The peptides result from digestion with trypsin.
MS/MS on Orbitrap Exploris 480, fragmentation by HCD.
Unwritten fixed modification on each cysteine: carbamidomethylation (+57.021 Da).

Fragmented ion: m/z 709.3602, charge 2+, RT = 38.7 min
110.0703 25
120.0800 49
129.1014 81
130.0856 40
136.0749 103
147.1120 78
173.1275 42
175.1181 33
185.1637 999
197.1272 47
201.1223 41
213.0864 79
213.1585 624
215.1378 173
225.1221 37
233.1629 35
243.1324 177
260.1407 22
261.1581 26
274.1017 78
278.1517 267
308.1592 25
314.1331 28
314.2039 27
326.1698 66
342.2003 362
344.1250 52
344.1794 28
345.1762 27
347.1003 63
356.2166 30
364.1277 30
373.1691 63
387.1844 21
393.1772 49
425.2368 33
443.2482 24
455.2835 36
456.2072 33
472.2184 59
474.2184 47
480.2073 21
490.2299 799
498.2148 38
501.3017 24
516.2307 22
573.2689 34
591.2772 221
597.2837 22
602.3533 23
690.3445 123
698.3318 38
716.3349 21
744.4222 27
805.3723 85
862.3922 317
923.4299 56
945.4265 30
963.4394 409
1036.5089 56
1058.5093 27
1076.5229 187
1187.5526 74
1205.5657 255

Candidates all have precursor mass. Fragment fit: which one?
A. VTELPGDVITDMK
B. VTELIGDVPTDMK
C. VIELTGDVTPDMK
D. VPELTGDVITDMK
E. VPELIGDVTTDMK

C, peptide VIELTGDVTPDMK. Looking at matched b and y ions, we get 5 for A, 9 for B, 14 for C, 5 for D and 5 for E.

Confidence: almost certain, 99%
What each peak is:
147.1120	y1
278.1517	y2
393.1772	y3
490.2299	y4
591.2772	y5
690.3445	y6
805.3723	y7
862.3922	y8
963.4394	y9
1076.5229	y10
1205.5657	y11
213.1585	b2
342.2003	b3
455.2835	b4
129.1014	y1-H2O
130.0856	y1-NH3
260.1407	y2-H2O
472.2184	y4-H2O
573.2689	y5-H2O
945.4265	y9-H2O
1058.5093	y10-H2O
1187.5526	y11-H2O
185.1637	a2
314.2039	a3
173.1275	int(VT-CO)
197.1272	int(LT-H2O)
201.1223	int(VT)
213.0864	int(PD)
215.1378	int(LT)
225.1221	int(IE-H2O)
243.1324	int(IE)
274.1017	int(TGD)
314.1331	int(TPD)
326.1698	int(ELT-H2O)
344.1250	int(PDM)
344.1794	int(ELT)
356.2166	int(IEL)
373.1691	int(TGDV)
387.1844	int(LTGD)